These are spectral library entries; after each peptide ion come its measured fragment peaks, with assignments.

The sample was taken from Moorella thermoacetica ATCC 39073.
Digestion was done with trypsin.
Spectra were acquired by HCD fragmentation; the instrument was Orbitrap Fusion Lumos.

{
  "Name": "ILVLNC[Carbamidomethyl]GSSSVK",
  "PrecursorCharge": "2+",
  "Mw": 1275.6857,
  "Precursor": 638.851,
  "Mz": [110.07,129.10,147.11,173.13,175.12,178.25,185.16,195.09,199.18,201.12,209.10,213.16,227.18,229.12,239.11,314.15,326.24,344.15,353.16,420.25,452.23,473.28,551.29,559.31,564.30,602.33,647.29,673.36,724.33,728.37,756.40,760.37,820.39,821.35,838.37,951.46,984.51,1040.55,1048.51,1050.53],
  "h": [20,9,12,8,14,11,23,9,85,19,8,13,100,11,29,14,25,17,12,10,10,10,9,13,19,10,13,29,28,24,15,13,12,9,67,73,14,10,9,62],
  "ann": ["","y1-H2O+","y1+","","","","internal-LV-CO","","a2+","","","internal-LV","b2+","","","","b3+","","","y4+","","","","","y6+","","","","y7+","","","","","y8-NH3+","y8+","y9+","","","","y10+"]
}
Estimated probability: 99%